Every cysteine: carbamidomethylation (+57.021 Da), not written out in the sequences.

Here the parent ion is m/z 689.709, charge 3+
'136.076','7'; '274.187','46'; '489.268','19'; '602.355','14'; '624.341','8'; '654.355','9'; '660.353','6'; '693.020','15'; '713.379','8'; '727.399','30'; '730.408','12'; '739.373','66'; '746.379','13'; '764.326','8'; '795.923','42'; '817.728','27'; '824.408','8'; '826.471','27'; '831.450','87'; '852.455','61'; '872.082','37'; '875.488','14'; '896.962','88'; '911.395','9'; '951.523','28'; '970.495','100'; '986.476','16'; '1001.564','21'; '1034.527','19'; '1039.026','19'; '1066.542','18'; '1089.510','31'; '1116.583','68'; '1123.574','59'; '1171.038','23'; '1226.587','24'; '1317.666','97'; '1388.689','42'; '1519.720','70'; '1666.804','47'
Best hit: ERPIQDLVDGLTQLGVDAK [0.99]
Modified residues: none | Neutral mass: 2066.105 Da | Residues the ladder does not order: E1-Q5, G15-K19
Ion assignments: 489.268 y(5); 602.355 y(6); 730.408 y(7); 831.450 y(8); 1001.564 y(10); 1116.583 y(11); 624.341 b(5); 739.373 b(6); 852.455 b(7); 951.523 b(8); 1066.542 b(9); 1123.574 b(10); 713.379 y(7)-NH3; 660.353 b(12)-H2O++

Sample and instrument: Species of origin: Polytomella sp. SAG 198.80. The digest was prepared with trypsin. The spectra were recorded on Q Exactive HF.